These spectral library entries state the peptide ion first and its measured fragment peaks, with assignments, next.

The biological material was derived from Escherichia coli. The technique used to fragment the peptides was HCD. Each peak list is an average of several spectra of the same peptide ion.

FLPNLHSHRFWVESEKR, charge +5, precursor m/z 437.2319
peak 159.092 / 12 = Imm-W, peak 167.082 / 10, peak 175.119 / 37 = y1,
peak 184.108 / 7 = int. PN-28, peak 200.140 / 14, peak 212.103 / 34 = int. PN,
peak 217.629 / 5, peak 233.165 / 100 = a2, peak 251.150 / 10 = int. LH,
peak 260.148 / 19 = y4^2, peak 261.160 / 13 = b2, peak 303.214 / 47 = y2,
peak 315.664 / 7 = y5-18^2, peak 365.194 / 5 = int. NLH, peak 383.202 / 16,
peak 392.534 / 9, peak 416.225 / 14, peak 421.724 / 5,
peak 432.258 / 11 = y3, peak 462.247 / 6 = int. PNLH, peak 468.572 / 5,
peak 472.493 / 6, peak 472.743 / 6, peak 476.748 / 14,
peak 476.997 / 22, peak 477.247 / 15, peak 481.251 / 61,
peak 481.502 / 57, peak 487.586 / 10 = y11^3, peak 495.258 / 10,
peak 519.289 / 48 = y4, peak 525.774 / 4, peak 527.268 / 19,
peak 533.272 / 42 = y12^3, peak 564.963 / 6, peak 565.296 / 8,
peak 568.292 / 5, peak 570.966 / 16 = y13^3, peak 574.298 / 25,
peak 579.788 / 5, peak 588.297 / 24, peak 597.303 / 7,
peak 597.634 / 8, peak 602.978 / 8, peak 603.308 / 17,
peak 608.981 / 39 = y14^3, peak 612.637 / 14, peak 618.829 / 7 = y9^2,
peak 623.834 / 5, peak 630.321 / 11 = y5-18, peak 637.831 / 12,
peak 641.332 / 15 = y15^3, peak 648.332 / 44 = y5, peak 687.357 / 21 = y10^2,
peak 702.352 / 9, peak 721.868 / 8 = y11-18^2, peak 722.366 / 10 = y11-17^2,
peak 730.874 / 60 = y11^2, peak 735.867 / 5, peak 747.401 / 12 = y6,
peak 790.399 / 5 = y12-18^2, peak 790.897 / 6 = y12-17^2, peak 799.404 / 30 = y12^2,
peak 1080.545 / 4 = y8
Chance of being right: 0.99